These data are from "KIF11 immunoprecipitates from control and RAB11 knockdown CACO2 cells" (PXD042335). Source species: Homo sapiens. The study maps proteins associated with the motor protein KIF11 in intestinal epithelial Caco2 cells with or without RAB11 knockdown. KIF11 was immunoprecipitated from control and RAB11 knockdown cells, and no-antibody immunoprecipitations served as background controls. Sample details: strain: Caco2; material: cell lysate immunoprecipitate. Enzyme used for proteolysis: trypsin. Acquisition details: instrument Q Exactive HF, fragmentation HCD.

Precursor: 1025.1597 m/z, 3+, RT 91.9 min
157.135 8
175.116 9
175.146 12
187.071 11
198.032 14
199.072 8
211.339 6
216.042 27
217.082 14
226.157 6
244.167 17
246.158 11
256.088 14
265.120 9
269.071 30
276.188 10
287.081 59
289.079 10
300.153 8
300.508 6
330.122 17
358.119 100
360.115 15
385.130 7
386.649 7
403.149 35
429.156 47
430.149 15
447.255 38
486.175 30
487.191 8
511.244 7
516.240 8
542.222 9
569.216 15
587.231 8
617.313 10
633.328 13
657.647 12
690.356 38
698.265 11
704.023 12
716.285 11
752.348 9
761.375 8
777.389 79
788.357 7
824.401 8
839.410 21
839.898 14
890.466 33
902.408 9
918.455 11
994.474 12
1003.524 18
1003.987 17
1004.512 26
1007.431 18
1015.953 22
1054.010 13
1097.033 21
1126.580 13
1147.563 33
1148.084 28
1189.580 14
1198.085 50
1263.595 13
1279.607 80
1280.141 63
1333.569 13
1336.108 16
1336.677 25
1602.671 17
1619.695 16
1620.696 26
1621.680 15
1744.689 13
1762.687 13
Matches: {"DTGEIYTTSVTLDREEHSSYTLTVEAR": 0.90}
Modified residues: none | Formula: C130H205N35O51 | Theoretical neutral mass: 3072.4524 Da | Mass error: +1.6 ppm | Matched intensity: 24% | Backbone bonds with an ion: 12 of 26 | Taxon: Homo sapiens | Measured neutral mass: 3072.457 Da | Order not shown by the fragments: D1-T2, G3-E4, S9-V10, T11-D13, E15-H17, S18-E25
Identified fragments: 175.116 -> y1, 199.072 -> b2-H2O, 217.082 -> b2, 246.158 -> y2, 300.153 -> internal-GEI, 385.130 -> b4-H2O, 403.149 -> b4, 516.240 -> b5, 752.348 -> y13-H2O(2+), 761.375 -> y13(2+), 839.410 -> y14(2+), 1003.987 -> y17(2+), 1097.033 -> y19(2+), 1126.580 -> y10, 1147.563 -> y20(2+), 1189.580 -> y21-NH3(2+), 1198.085 -> y21(2+), 1263.595 -> b12-H2O, 1279.607 -> y22(2+)